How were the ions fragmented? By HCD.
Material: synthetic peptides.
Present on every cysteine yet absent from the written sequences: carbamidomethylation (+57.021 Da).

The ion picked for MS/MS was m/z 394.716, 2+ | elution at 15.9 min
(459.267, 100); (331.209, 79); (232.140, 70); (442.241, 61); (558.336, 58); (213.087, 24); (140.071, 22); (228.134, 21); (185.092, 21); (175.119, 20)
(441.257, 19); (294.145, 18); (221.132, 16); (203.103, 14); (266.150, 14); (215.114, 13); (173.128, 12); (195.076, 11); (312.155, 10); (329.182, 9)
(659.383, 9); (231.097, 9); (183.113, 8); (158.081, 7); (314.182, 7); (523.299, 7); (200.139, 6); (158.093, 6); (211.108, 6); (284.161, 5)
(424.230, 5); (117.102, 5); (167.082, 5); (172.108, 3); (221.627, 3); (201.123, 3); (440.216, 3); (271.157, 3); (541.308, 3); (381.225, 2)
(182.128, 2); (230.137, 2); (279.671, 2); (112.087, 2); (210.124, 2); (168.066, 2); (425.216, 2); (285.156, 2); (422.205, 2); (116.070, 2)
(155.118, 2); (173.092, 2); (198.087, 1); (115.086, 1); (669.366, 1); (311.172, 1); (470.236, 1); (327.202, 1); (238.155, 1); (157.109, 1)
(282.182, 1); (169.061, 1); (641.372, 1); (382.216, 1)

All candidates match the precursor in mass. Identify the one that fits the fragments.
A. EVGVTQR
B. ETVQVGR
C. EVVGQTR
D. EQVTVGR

Option B: ETVQVGR. Per candidate, the matched b and y ions number 2 for A, 9 for B, 2 for C and 4 for D.

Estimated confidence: 0.99
Fragment matches: immonium R-NH3 (112.087) | y1-H2O (157.109) | y1-NH3 (158.093) | internal TV-CO (173.128) | y1 (175.119) | internal TV-H2O (183.113) | internal VQ-CO (200.139) | internal TV (201.123) | a2 (203.103) | b2-H2O (213.087) | y2-NH3 (215.114) | internal VQ (228.134) | y4 2+ (230.137) | b2 (231.097) | y2 (232.140) | y5-NH3 2+ (271.157) | y5 2+ (279.671) | internal QVG (285.156) | internal TVQ-H2O (311.172) | b3-H2O (312.155) | y3-NH3 (314.182) | internal VQV (327.202) | internal TVQ (329.182) | y3 (331.209) | b4-H2O (440.216) | y4-H2O (441.257) | y4-NH3 (442.241) | y4 (459.267) | y5-NH3 (541.308) | y5 (558.336) | y6-H2O (641.372) | y6 (659.383)